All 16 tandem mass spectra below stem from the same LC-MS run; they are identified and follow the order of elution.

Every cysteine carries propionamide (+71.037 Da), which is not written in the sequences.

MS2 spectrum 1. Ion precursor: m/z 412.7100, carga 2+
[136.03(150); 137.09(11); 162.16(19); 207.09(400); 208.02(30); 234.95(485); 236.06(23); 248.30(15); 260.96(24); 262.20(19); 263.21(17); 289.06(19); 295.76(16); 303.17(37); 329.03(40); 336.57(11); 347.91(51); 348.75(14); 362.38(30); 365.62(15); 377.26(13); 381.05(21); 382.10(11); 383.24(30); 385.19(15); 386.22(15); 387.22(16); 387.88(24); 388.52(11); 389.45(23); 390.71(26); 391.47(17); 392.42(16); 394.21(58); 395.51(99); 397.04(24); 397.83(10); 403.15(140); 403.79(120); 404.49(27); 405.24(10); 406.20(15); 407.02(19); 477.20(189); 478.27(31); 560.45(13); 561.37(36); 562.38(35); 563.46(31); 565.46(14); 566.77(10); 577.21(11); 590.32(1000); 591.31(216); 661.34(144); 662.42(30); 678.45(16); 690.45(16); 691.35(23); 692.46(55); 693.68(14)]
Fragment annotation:
a2	207.09
b2	234.95
y3	362.38
p-H2O 2+	403.79
y4	477.20
y4 iso1	478.27
y5	590.32
y5 iso1	591.31
y6	661.34
y6 iso1	662.42
Assignment: YAIDNTK [near certain]
Share of listed intensity explained: 65%

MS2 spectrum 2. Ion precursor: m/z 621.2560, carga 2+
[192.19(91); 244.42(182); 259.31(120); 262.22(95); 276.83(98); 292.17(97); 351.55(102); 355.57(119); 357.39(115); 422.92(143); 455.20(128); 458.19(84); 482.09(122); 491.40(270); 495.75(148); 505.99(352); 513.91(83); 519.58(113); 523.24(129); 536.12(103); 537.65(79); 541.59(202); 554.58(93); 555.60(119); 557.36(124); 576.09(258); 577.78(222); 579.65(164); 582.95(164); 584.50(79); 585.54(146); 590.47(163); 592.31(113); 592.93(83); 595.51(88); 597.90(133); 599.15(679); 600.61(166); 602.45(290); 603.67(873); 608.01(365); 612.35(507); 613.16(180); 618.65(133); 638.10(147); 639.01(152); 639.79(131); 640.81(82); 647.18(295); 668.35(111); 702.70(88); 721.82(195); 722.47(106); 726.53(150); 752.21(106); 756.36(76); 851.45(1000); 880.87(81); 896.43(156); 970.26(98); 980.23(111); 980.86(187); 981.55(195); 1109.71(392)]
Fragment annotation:
y2	262.22
p-H2O 2+	612.35
b5	722.47
b6	851.45
b8	1109.71
Assignment: YTDRWEEEN [very likely]
Share of listed intensity explained: 18%

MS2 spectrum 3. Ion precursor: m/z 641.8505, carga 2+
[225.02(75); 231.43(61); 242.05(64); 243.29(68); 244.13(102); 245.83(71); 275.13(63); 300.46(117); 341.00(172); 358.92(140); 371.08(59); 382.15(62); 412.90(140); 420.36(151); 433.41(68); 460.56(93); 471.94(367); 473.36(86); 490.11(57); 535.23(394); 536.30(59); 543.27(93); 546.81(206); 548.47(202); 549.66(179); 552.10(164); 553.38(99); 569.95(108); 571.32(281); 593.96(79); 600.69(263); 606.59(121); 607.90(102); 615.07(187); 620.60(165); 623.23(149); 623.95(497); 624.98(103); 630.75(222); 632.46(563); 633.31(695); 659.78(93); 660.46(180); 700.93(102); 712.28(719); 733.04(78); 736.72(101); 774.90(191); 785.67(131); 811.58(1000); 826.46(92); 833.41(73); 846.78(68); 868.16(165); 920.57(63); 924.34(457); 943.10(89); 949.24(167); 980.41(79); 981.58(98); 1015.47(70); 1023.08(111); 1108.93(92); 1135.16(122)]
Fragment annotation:
b3-H2O	242.05
b4-H2O	341.00
b4	358.92
b5	471.94
b6	571.32
y6	615.07
p-H2O 2+	632.46
y7	712.28
y8	811.58
b9	868.16
y9	924.34
Assignment: TASVIVPEANPGK [very likely]
Share of listed intensity explained: 36%

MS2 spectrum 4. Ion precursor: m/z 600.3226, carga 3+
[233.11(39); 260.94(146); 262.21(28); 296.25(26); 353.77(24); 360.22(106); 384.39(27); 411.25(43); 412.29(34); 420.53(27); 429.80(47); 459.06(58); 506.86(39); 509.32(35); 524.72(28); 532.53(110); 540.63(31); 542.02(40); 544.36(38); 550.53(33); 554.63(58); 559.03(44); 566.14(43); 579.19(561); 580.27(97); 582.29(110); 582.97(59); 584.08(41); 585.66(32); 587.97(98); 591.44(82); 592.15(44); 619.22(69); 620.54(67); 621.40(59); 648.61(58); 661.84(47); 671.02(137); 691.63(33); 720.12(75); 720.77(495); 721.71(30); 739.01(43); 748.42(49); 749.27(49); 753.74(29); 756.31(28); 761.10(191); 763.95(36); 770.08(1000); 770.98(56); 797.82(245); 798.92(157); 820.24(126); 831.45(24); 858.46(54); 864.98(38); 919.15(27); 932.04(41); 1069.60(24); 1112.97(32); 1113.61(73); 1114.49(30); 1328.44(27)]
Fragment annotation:
b2	260.94
b3	360.22
b4	459.06
y12 2+	671.02
y13 2+	720.77
y6	761.10
y14 2+	770.08
Assignment: M[Oxidation]IVVVKPGTPEEEVQK [near certain]
Share of listed intensity explained: 38%

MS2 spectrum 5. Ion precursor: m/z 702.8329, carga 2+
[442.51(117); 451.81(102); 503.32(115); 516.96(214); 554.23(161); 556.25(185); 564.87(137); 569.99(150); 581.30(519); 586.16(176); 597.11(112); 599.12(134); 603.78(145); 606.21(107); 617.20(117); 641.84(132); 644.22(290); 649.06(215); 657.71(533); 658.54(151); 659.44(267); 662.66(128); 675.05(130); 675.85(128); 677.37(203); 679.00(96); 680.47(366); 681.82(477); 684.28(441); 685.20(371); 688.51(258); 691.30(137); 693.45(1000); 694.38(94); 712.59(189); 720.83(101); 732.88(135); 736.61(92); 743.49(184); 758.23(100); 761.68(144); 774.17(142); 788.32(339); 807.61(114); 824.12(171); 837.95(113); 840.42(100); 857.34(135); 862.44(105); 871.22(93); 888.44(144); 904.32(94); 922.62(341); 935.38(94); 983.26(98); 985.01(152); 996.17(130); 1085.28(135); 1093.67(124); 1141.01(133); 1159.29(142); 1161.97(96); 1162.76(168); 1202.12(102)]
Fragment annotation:
y4	503.32
y10 2+	581.30
b5-H2O	599.12
b5	617.20
p-H2O 2+	693.45
y7	788.32
y8	935.38
Assignment: ENPEFADVVEQK [very likely]
Share of listed intensity explained: 19%

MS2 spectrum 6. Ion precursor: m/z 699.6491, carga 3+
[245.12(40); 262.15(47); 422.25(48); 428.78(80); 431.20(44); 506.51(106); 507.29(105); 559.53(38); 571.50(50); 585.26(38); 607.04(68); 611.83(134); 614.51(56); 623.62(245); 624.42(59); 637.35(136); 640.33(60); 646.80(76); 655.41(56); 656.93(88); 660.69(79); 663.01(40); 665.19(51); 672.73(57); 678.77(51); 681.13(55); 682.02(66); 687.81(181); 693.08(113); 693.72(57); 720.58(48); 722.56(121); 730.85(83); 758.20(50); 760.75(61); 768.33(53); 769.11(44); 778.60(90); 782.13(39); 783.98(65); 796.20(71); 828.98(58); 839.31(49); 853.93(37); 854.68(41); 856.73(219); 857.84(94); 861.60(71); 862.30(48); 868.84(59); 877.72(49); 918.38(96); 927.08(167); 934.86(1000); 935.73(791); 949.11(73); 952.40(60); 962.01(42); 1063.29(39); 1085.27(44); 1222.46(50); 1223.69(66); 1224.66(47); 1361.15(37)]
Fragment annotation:
y2	262.15
y4	506.51
y10 2+	614.51
y5	637.35
b13 2+	730.85
y6	768.33
y16 2+	927.08
b17 2+	962.01
Assignment: IMVKPDSVNDDDMMMLSR [near certain]
Share of listed intensity explained: 11%

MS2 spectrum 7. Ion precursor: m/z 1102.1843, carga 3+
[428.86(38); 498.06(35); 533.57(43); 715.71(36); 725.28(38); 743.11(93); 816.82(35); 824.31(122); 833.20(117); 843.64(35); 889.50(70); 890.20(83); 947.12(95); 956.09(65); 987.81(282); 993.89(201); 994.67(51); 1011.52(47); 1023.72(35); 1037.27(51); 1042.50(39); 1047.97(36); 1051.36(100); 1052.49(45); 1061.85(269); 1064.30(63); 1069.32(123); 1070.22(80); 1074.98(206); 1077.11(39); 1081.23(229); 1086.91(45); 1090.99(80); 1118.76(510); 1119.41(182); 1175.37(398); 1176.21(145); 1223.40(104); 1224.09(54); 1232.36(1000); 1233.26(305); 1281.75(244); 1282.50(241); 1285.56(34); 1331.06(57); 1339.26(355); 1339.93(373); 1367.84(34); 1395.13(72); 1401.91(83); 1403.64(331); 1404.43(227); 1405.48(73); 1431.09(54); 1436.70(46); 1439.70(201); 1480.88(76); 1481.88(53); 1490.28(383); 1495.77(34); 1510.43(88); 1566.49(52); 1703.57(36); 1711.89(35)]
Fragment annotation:
b6-H2O	725.28
b6	743.11
y7 or b7-H2O	824.31
y14 2+	833.20
y15 2+	889.50
y16 2+	947.12
y26-H2O 3+ or y26-NH3 3+	987.81
y26 3+	993.89
y27 3+	1047.97
b9-H2O	1051.36
y18 2+	1061.85
b9	1069.32
b9 iso1	1070.22
y19 2+	1118.76
y20 2+	1175.37
y21-H2O 2+ or y21-NH3 2+	1223.40
y21 2+	1232.36
y22 2+	1281.75
y23 2+	1339.26
y24 2+	1403.64
y26-H2O 2+	1480.88
b15	1711.89
Assignment: YYTAEDVNINTQDIAYM[Oxidation]QETTKYVTGTR [near certain]
Share of listed intensity explained: 53%

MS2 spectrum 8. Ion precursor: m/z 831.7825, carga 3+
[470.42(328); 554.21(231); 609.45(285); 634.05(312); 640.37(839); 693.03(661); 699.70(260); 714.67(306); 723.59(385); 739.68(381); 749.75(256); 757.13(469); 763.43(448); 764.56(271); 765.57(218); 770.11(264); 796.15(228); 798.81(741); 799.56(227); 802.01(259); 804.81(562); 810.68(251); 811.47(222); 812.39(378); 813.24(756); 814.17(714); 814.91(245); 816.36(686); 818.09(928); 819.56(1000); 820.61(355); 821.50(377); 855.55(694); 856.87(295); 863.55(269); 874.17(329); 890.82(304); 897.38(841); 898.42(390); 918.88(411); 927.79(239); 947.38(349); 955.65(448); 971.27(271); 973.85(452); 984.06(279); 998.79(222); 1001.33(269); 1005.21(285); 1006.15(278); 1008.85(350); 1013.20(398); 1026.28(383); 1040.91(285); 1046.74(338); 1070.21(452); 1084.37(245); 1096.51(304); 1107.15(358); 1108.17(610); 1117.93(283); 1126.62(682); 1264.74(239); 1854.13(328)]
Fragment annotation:
y4	470.42
y6	640.37
y7	739.68
b13 2+	763.43
y15 2+	770.11
b14 2+	798.81
y17 2+	890.82
y9	897.38
y9 iso1	898.42
b17 2+	927.79
b8	955.65
y19 2+	1013.20
b20 2+	1040.91
b9	1084.37
y21 2+	1126.62
y13-NH3	1264.74
b17	1854.13
Assignment: LKNLEDELEKEALAGTVGIGHTR [near certain]
Share of listed intensity explained: 29%

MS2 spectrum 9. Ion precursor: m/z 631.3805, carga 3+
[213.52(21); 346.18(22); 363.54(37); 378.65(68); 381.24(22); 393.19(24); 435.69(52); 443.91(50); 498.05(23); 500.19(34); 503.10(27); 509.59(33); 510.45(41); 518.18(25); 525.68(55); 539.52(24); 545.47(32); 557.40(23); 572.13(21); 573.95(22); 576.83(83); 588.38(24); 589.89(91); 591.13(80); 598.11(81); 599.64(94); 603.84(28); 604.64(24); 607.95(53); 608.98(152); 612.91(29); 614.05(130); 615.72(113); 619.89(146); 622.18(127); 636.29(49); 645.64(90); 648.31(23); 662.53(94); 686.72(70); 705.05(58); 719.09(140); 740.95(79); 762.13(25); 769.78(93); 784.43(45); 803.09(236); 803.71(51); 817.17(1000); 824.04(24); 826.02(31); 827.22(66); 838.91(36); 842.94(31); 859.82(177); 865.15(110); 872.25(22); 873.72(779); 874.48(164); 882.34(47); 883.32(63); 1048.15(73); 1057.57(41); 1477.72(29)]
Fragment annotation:
b15-H2O 3+	576.83
y10 2+	598.11
b11 2+ or y11 2+	662.53
b12 2+	719.09
y14-H2O 2+	803.09
b14 2+	817.17
b15 2+	873.72
Assignment: IRDLAEELNLRIPVIK [near certain]
Share of listed intensity explained: 43%

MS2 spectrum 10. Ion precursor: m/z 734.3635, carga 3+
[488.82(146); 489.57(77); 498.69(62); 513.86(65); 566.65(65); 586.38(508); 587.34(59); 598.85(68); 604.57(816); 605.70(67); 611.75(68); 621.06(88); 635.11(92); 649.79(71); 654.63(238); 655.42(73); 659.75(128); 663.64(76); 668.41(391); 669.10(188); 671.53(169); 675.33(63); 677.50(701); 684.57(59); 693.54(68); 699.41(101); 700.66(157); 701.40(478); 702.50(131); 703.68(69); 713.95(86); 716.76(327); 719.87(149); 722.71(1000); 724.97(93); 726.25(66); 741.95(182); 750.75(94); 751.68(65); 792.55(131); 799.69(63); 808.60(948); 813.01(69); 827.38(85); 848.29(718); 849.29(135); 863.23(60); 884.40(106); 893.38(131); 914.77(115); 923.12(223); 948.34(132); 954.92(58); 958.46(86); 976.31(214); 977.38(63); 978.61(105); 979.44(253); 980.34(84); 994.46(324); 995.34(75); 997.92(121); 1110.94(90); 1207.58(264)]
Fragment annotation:
b9-H2O 2+	488.82
y5	586.38
y5 iso1	587.34
y10 2+	604.57
b12-H2O 2+	668.41
b12 2+	677.50
y6	701.40
y6 iso1	702.50
b13-H2O 2+	741.95
b13 2+	750.75
b7	792.55
b14 2+	808.60
y7	848.29
y7 iso1	849.29
b8	893.38
b16 2+	914.77
b17 2+	978.61
b9	994.46
b9 iso1	995.34
y10	1207.58
Assignment: AHELDLLTTPYVFDPDQAR [near certain]
Share of listed intensity explained: 53%

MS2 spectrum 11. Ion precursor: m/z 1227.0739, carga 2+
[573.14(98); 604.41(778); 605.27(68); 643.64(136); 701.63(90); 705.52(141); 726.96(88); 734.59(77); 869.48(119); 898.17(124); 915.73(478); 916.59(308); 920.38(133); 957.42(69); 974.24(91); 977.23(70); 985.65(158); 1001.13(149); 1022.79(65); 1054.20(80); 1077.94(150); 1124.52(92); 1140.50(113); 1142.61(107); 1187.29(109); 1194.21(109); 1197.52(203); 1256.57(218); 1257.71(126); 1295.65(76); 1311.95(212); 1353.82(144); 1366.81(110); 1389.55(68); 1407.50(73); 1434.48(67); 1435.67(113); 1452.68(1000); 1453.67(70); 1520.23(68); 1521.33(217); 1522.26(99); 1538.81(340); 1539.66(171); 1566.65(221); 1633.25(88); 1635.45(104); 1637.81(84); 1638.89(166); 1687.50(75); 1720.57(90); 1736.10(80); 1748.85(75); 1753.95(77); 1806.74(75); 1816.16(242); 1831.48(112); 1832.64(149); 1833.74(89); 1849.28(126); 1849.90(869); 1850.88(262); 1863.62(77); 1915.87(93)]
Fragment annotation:
y6	604.41
y6 iso1	605.27
y7	705.52
y14 2+	726.96
b7-H2O	869.48
y9	915.73
y9 iso1	916.59
y11	1142.61
b10	1197.52
y12	1256.57
y12 iso1	1257.71
b12-NH3	1407.50
y14	1452.68
y14 iso1	1453.67
b13	1538.81
b13 iso1	1539.66
y15	1566.65
y16	1637.81
b15	1748.85
b16	1849.90
b16 iso1	1850.88
y18	1915.87
Assignment: YMGWYDANPVNLNPLTPSDSAK [near certain]
Share of listed intensity explained: 56%

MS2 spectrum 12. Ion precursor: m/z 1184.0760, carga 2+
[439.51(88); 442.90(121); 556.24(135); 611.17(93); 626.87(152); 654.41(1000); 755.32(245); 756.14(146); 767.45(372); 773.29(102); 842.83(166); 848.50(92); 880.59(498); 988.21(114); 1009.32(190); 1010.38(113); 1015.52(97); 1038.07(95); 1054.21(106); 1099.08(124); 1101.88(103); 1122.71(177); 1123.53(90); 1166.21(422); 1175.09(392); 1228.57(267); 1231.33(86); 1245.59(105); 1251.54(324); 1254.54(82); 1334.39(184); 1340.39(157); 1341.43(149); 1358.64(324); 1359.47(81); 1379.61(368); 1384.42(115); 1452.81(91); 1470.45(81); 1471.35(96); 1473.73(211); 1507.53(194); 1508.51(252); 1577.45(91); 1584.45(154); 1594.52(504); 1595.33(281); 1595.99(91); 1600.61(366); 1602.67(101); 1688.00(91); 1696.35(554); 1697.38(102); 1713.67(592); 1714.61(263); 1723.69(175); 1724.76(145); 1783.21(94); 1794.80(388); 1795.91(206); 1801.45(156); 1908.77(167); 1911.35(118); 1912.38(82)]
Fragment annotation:
b4-NH3	442.90
b5-NH3	556.24
y5	654.41
b7-H2O	755.32
y6	767.45
b7	773.29
y7	880.59
b9	988.21
y8	1009.32
y8 iso1	1010.38
y9	1122.71
y9 iso1	1123.53
p-H2O 2+	1175.09
b11-NH3	1228.57
b11	1245.59
y10	1251.54
b12-H2O	1340.39
b12-H2O iso1	1341.43
b12	1358.64
b12 iso1	1359.47
y11	1379.61
b13-NH3	1470.45
y12	1507.53
y13	1594.52
y13 iso1	1595.33
b14	1600.61
b15	1713.67
b15 iso1	1714.61
y14	1723.69
y14 iso1	1724.76
y15	1794.80
y15 iso1	1795.91
Assignment: QMAELAESQQELELLSEQYK [near certain]
Share of listed intensity explained: 65%

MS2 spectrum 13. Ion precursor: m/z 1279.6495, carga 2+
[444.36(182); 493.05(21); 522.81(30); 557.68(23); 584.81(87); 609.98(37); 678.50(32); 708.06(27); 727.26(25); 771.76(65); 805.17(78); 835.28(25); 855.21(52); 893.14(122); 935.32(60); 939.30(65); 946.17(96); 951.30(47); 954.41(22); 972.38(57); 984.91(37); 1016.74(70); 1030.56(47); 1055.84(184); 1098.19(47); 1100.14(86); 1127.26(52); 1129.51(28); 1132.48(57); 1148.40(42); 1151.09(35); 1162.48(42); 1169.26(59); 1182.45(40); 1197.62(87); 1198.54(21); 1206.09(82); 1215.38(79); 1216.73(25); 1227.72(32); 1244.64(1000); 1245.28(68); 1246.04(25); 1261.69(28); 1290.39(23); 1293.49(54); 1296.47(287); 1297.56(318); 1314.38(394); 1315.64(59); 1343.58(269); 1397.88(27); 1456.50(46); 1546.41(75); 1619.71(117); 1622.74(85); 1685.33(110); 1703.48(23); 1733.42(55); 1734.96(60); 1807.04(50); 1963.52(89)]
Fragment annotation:
y4	444.36
b4	493.05
y8	855.21
b8	939.30
y19 2+	1098.19
y10-H2O	1129.51
y20 2+	1148.40
b10-H2O	1197.62
b10	1215.38
y11	1244.64
b11-H2O	1296.47
b11-NH3	1297.56
b11	1314.38
y12	1343.58
y13	1456.50
y14	1619.71
b14	1703.48
Assignment: YVTEGQFNYIVPYEIANIPEAK [near certain]
Share of listed intensity explained: 55%

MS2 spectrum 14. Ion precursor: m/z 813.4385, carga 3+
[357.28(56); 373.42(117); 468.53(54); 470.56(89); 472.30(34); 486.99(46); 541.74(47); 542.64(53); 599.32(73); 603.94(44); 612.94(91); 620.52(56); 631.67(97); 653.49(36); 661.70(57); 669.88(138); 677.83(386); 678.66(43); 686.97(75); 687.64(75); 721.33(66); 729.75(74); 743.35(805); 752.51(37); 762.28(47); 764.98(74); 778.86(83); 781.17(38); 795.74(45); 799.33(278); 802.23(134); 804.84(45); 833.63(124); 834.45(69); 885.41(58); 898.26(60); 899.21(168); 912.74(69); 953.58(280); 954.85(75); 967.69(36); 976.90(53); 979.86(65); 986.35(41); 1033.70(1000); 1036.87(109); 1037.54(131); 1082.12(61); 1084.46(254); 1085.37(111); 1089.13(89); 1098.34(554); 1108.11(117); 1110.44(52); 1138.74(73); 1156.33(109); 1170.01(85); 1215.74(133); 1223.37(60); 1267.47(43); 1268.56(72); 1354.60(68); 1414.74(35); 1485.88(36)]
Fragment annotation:
y3	373.42
y6-NH3	653.49
b12 2+	677.83
b13 2+	743.35
y14 2+	778.86
y9	953.58
b19 2+	1033.70
y10	1084.46
y10 iso1	1085.37
b20-H2O 2+	1089.13
b20 2+	1098.34
y11	1215.74
b13	1485.88
Assignment: NNTKIPLTDILMMPDAAILEPK [near certain]
Share of listed intensity explained: 51%

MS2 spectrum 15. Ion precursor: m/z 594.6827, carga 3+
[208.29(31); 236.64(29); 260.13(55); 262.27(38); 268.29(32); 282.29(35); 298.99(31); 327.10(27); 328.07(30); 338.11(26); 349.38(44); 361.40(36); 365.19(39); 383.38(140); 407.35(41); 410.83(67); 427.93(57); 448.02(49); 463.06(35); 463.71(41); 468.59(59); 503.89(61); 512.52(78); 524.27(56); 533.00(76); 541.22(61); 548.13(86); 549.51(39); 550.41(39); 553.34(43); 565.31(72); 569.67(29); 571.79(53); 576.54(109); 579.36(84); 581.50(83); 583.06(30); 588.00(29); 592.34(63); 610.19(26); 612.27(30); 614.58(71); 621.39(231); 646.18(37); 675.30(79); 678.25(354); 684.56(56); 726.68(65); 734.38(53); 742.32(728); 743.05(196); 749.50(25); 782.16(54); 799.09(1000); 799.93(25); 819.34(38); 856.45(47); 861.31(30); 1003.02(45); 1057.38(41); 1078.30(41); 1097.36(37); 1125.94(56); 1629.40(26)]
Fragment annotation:
b5-NH3	524.27
b5	541.22
b10 2+	548.13
y10 2+	571.79
y11 2+	621.39
y12 2+	678.25
y13 2+	742.32
y14 2+	799.09
Assignment: ANIEIVDLIIANVKEK [very likely]
Share of listed intensity explained: 47%

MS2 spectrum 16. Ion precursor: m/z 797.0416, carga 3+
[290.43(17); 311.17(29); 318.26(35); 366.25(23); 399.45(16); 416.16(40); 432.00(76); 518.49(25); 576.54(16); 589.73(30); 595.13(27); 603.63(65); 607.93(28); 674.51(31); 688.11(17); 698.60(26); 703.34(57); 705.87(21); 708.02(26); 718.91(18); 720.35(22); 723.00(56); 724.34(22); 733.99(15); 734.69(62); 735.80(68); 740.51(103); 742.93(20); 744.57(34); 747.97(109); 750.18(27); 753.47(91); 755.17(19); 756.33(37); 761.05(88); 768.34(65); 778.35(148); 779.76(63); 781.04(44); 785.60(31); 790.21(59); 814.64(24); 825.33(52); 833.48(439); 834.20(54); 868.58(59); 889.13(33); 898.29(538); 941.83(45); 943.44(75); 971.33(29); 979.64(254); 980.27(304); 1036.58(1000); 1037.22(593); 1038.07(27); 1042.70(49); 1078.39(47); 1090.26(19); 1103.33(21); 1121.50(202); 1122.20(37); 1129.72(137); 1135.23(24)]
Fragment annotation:
b2	318.26
b4	595.13
b5	724.34
y18 3+	753.47
y14 2+	833.48
y15 2+	898.29
y16 2+	979.64
y17 2+	1036.58
y18 2+	1129.72
Assignment: MWNYESEEDALYDVLRLSR [very likely]
Share of listed intensity explained: 43%

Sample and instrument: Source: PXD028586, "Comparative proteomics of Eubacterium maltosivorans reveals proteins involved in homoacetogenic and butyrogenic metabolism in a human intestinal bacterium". The analysed material came from Eubacterium maltosivorans. The sample: material: cells; time: late exponential phase. Enzymatic digestion was performed using trypsin. Mass spectrometer: LTQ Orbitrap. Fragmentation method: CID. MS2 resolution: low (0.5 m/z tolerance).